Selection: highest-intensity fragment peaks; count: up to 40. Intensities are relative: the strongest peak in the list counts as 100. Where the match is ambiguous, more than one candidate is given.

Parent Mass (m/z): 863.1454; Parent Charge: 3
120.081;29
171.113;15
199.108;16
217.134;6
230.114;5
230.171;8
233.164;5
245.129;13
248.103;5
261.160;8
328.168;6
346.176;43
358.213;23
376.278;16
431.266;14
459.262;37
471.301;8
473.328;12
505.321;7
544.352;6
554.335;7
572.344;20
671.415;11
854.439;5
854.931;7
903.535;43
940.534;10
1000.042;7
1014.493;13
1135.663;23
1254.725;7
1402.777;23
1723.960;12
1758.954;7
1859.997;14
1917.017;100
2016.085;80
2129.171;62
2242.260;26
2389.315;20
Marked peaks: y1 at 376.28 | y2 at 505.32 | y6 at 903.54 | y10 at 1402.78 | y13 at 1758.95 | y14 at 1860.00 | y15 at 1917.02 | y16 at 2016.09 | y17 at 2129.17 | y18 at 2242.26 | y19 at 2389.32 | b2 at 199.11 | b3 at 346.18 | b4 at 459.26 | b5 at 572.34 | b6 at 671.42 | y16-17^2+ at 1000.04 | b3-18 at 328.17 | b5-18 at 554.34 | a2 at 171.11 | a4 at 431.27 | a5 at 544.35 | int(PF-28) at 217.13 | int(TQ) at 230.11 | int(FL-28) at 233.16 | int(PF) at 245.13 | int(FL) at 261.16 | int(PFL) at 358.21 | int(PFLL) at 471.30 | imm F at 120.08 | cleaved tag at 230.17
Candidate: TPFLLVGTQIDLRDDPSTIEK(+229.16)
How sure: 0.99
Alternatives: -
PTMs: a TMT 6/10/11-plex tag on K21
Molecular formula: C113[13C]4H192N27[15N]O37
Theoretical neutral mass: 2586.4108 Da
Explained intensity: 88%
Backbone bonds with an ion: 11 of 20
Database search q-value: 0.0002
Taxon: Mus musculus
Observed mass: 2586.414 Da
Order not shown by the fragments: T1-P2, Q9-D11, L12-D15, P16-I19

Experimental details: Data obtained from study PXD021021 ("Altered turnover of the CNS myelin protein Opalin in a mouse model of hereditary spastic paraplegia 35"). Sample: Mus musculus. Proteins were digested with trypsin. The instrument in this experiment was LTQ Orbitrap Velos. Fragments with a clear isotope pattern were recalculated as singly charged ions.